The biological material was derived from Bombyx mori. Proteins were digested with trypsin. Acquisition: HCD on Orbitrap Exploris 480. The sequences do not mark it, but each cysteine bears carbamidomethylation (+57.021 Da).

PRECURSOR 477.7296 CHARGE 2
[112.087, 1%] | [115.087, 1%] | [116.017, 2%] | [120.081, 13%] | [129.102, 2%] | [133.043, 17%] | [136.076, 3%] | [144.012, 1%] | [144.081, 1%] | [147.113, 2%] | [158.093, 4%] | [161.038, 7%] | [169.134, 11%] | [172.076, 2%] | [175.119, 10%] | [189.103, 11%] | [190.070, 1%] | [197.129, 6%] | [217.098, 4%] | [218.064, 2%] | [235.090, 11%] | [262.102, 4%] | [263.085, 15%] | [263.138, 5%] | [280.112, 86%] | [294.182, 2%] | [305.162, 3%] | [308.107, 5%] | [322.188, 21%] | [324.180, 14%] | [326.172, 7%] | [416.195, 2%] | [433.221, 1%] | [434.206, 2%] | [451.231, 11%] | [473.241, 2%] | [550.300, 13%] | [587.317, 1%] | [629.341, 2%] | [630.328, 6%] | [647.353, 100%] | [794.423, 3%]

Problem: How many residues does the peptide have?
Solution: 7 amino acid residues.

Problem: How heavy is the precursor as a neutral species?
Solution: Mass (neutral) 953.445 Da, computed as (m/z − 1.00728) × 2.

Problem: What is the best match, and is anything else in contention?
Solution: CFPDLFR - firm, 99%

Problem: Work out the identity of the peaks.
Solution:
175.12,y1
322.19,y2
550.30,y4
647.35,y5
324.18,y5++
794.42,y6
308.11,b2
158.09,y1-NH3
305.16,y2-NH3
629.34,y5-H2O
630.33,y5-NH3
133.04,a1
280.11,a2
326.17,internal PDL
473.24,internal FPDL
112.09,imm. R-NH3
120.08,imm. F